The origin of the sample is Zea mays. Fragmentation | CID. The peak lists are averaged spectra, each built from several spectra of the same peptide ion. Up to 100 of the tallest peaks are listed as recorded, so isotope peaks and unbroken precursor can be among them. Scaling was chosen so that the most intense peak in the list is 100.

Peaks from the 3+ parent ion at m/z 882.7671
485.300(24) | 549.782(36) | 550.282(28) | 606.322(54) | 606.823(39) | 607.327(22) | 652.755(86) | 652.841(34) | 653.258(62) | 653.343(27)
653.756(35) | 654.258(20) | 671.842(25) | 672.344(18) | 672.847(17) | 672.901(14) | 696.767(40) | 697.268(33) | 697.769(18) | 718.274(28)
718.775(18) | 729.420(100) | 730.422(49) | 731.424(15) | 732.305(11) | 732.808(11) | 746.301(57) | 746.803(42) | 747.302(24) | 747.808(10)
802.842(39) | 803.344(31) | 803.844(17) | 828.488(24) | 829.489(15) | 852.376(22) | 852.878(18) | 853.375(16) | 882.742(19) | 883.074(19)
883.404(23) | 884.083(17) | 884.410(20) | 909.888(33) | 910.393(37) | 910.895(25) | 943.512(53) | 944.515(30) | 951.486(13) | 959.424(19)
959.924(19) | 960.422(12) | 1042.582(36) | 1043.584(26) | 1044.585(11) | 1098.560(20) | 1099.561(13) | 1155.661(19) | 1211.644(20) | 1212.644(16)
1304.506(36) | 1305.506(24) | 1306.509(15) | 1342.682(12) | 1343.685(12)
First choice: LSGNEAHSSAC[+57.0215]YDVLVDVPFPLQK
Probability: 90%
Also possible: none found
PTMs: carbamidomethylation on C11 | Molecular formula: C117H180N30O38S | Calculated monoisotopic mass: 2645.2796 Da | Intensity explained: 55% | Residues whose order the peaks leave open: L1-D13, P19-F20, P21-K24
Fragment ions: y4 = 485.300, b13^2 = 696.767, b13^2 iso1 = 697.268, b13^2 iso2 = 697.769, y6 = 729.420, y6 iso1 = 730.422, y6 iso2 = 731.424, b14^2 = 746.301, b14^2 iso1 = 746.803, b14^2 iso2 = 747.302, b14^2 iso3 = 747.808, b15^2 = 802.842, b15^2 iso1 = 803.344, b15^2 iso2 = 803.844, y7 = 828.488, y7 iso1 = 829.489, b16^2 = 852.376, b16^2 iso1 = 852.878, b16^2 iso2 = 853.375, precursor^3 = 882.742, precursor^3 iso1 = 883.074, precursor^3 iso2 = 883.404, b17^2 = 909.888, b17^2 iso1 = 910.393, b17^2 iso2 = 910.895, y8 = 943.512, y8 iso1 = 944.515, b18^2 = 959.424, b18^2 iso1 = 959.924, b18^2 iso2 = 960.422, y9 = 1042.582, y9 iso1 = 1043.584, y9 iso2 = 1044.585, y10 = 1155.661